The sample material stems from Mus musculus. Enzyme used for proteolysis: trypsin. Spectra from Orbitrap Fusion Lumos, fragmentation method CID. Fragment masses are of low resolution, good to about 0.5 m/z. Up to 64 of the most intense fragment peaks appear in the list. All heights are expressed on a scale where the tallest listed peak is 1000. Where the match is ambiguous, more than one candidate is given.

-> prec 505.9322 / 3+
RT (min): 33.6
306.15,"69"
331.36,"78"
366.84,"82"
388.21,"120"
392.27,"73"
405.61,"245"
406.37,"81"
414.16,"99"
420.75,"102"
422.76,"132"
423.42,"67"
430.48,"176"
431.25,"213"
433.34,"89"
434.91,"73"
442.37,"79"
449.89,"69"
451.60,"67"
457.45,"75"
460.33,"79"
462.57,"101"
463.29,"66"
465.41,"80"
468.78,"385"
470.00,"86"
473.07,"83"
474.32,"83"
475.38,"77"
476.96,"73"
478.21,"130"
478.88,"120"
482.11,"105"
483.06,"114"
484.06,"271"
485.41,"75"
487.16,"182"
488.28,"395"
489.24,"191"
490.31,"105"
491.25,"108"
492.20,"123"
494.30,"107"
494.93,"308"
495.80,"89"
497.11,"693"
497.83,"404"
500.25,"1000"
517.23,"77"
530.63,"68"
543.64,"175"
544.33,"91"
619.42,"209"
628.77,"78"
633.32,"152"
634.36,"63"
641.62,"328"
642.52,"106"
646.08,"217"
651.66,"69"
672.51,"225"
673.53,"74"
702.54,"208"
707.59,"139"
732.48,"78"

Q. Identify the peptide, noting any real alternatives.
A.
#1 AYDHQTQELVAIK, 99%

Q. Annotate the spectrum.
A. 500.25: parent-H2O+++ | 641.62: y11++ | 672.51: y6 | 487.16: b4 or b8++ | 430.48: y4 | 543.64: y5 or b9++ | 422.76: b7++ | 331.36: y3 | 673.53: y6 M+1 | 451.60: y8++

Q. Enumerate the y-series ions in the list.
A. y3, y4, y6, y8 and y11.

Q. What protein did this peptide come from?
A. Dual specificity tyrosine-phosphorylation-regulated kinase 1B (Dyrk1b, Q9Z188), residues 128 to 140.